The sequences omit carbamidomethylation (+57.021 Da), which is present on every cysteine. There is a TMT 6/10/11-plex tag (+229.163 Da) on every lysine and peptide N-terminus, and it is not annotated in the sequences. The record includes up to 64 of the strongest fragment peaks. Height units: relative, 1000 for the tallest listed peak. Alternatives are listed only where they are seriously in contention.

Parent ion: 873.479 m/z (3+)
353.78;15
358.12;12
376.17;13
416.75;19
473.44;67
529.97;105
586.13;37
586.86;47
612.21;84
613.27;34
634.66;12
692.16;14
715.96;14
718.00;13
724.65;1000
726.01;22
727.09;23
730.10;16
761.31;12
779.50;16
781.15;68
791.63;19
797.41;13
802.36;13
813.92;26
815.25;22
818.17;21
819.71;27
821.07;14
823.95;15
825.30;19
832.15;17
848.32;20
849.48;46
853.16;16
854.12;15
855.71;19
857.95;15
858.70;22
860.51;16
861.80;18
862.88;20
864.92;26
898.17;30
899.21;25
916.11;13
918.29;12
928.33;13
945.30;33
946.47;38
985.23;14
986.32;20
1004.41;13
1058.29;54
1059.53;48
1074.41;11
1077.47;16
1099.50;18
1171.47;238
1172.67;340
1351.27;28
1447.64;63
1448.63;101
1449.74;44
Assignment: QPS(+79.97)PLLLLPPPAGLTSDPGPSVR - 0.90
Mods: phosphorylation on S3
Chemical formula: C113[13C]4H194N28[15N]O36P
Theoretical neutral mass: 2617.4083 Da
Share of listed intensity explained: 63%
Bond coverage: 6 of 22
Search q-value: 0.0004
Taxon: Mus musculus
Neutral mass: 2617.415 Da
Order taken from the database: Q1-L6, P9-S16, P18-S21, V22-R23
Ion assignments: 529.97 b7 2+; 612.21 y6; 613.27 y6 isotope; 724.65 y15 2+; 727.09 y7; 815.25 b5-NH3; 898.17 y9-NH3; 945.30 b6; 946.47 b16 2+; 1058.29 b7; 1171.47 b8; 1172.67 b21 2+; 1447.64 y15

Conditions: Taxonomy: Mus musculus. Sample details: strain: Collaborative Cross strains (mixed in multiplex); material: liver; treatment: fasted 6 hours; extract: Fe-NTA phosphopeptide enrichment; multiplexed samples: male and female mice of 58 Collaborative Cross strains plus pooled reference. The proteins had been digested by trypsin. The data were collected using CID fragmentation. Fragments were measured at unit resolution, so match them within 0.5 m/z.